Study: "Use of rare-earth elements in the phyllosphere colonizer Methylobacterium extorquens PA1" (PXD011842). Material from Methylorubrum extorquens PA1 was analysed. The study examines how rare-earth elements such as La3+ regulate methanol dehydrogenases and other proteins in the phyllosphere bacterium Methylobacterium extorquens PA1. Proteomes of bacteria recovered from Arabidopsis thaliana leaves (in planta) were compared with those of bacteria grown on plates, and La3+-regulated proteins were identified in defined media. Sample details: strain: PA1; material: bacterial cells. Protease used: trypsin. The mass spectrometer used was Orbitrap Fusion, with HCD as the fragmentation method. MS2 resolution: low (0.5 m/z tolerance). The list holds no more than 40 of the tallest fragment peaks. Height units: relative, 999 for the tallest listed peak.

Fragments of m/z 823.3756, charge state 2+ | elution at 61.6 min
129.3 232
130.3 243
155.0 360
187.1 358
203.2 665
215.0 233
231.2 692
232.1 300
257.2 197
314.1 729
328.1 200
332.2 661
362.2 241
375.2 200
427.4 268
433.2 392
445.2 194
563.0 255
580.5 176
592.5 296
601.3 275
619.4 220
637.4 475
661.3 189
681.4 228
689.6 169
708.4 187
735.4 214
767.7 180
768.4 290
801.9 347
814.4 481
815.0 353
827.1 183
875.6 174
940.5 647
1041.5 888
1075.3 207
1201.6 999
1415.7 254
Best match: VMTLC[Carbamidomethyl]TGDMGFASQK [0.99]
PTMs: carbamidomethylation on C5
Molecular formula: C68H112N18O23S3
Theoretical neutral mass: 1644.7310 Da
Precursor mass error: +3.4 ppm
Share of listed intensity explained: 68%
Bond coverage: 10 of 14
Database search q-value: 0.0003
Species: Methylorubrum extorquens
Measured neutral mass: 1644.737 Da
Stretches of unproven order: V1-M2, G7-D8, S13-K15
Fragment annotation: 362.2 = y3, 433.2 = y4, 580.5 = y5, 637.4 = y6, 768.4 = y7, 940.5 = y9, 1041.5 = y10, 1201.6 = y11, 601.3 = y11²⁺, 1415.7 = y13, 708.4 = y13²⁺, 231.2 = b2, 332.2 = b3, 445.2 = b4, 257.2 = y2-H2O, 619.4 = y6-H2O, 592.5 = y11-H2O²⁺, 314.1 = b3-H2O, 427.4 = b4-H2O, 203.2 = a2, 735.4 = a7, 814.4 = p-H2O²⁺